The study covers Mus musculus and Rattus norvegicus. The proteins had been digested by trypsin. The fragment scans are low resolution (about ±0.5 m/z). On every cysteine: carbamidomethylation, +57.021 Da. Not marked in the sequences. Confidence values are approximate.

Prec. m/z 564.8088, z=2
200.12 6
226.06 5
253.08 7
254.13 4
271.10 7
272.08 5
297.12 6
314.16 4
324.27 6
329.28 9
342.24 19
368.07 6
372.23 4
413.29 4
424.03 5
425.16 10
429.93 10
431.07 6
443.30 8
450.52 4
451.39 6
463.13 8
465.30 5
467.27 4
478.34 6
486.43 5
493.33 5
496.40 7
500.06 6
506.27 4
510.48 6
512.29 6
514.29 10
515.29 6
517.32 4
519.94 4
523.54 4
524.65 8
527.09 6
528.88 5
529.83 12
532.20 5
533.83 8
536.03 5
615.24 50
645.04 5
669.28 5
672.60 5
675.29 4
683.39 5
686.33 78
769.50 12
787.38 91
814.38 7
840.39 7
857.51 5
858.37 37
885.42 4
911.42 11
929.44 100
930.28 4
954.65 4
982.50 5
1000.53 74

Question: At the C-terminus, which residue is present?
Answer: R (arginine).

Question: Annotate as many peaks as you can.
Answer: 329.28 is y3 +GPR, 615.24 is y6 +ANT, 686.33 is y7 +A, 787.38 is y8 +T, 858.37 is y9 +A, 429.93 is y9++, 929.44 is y10 +A, 1000.53 is y11 +A, 200.12 is b2 +KA, 271.10 is b3 +A, 342.24 is b4 +A, 443.30 is b5 +T, 514.29 is b6 +A, 857.51 is b10, 669.28 is y7-NH3, 911.42 is y10-H2O, 982.50 is y11-H2O, 253.08 is b3-H2O, 324.27 is b4-H2O, 425.16 is b5-H2O, 314.16 is a4, 930.28 is y10 iso1

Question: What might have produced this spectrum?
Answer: KAAATAANTGPR (99%)

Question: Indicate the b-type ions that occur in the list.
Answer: b2, b3, b4, b5, b6 and b10.

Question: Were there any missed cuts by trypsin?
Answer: 1, on the C-terminal side of K1.